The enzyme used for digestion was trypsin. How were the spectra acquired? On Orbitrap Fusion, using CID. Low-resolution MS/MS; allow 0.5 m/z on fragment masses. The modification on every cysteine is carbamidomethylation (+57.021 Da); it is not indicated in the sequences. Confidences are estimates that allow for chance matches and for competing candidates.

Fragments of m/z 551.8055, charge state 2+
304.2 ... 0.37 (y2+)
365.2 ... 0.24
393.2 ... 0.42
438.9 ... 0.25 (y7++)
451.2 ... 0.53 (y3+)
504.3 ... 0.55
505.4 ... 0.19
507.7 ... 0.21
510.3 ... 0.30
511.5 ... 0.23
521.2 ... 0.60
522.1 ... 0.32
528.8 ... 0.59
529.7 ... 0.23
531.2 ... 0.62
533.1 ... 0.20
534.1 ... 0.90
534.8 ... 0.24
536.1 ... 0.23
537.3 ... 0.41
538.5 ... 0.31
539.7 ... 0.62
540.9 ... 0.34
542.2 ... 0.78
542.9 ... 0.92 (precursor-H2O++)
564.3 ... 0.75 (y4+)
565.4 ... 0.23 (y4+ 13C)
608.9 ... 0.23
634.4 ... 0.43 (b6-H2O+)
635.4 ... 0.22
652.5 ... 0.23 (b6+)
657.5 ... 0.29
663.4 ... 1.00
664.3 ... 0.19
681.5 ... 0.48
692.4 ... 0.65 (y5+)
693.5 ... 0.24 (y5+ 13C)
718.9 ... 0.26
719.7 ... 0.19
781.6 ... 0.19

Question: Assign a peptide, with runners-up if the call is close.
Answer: EPALQLFER
Confidence in the match: 0.99

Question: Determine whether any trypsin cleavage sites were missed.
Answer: No, none.